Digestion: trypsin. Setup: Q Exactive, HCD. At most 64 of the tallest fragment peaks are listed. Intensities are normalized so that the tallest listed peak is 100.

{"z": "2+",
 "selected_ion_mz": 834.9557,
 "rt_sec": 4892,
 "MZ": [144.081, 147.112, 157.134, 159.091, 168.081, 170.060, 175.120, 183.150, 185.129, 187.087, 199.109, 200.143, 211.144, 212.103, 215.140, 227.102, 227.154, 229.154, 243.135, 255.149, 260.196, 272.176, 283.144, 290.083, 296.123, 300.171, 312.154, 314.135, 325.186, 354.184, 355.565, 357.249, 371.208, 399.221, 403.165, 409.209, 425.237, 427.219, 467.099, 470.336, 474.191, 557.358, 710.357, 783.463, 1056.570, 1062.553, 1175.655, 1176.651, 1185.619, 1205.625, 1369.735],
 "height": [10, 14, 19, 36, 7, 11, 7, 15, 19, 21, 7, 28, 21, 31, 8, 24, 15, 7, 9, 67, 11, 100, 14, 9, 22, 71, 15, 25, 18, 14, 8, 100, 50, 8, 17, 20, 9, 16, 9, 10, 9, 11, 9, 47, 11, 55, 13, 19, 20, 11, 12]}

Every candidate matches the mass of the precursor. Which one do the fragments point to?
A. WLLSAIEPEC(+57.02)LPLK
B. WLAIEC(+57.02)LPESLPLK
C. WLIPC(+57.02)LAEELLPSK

B
A count of matched b and y ions gives 6 for A, 11 for B and 4 for C.

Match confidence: secure
Labelled peaks: y(1) = 147.112; y(2) = 260.196; y(3) = 357.249; y(4) = 470.336; y(5) = 557.358; y(7) = 783.463; y(9) = 1056.570; y(10) = 1185.619; y(12) = 1369.735; b(2) = 300.171; b(3) = 371.208; a(2) = 272.176; int. LA-CO = 157.134; int. LP-CO = 183.150; int. LA = 185.129; int. PE-CO = 199.109; int. LP = 211.144; int. IE-CO = 215.140; int. PE = 227.102; int. IE = 243.135; int. EC(+57.02) = 290.083; int. PES-H2O = 296.123; int. PES = 314.135; int. IEC(+57.02) = 403.165; int. LPES = 427.219; Imm-W = 159.091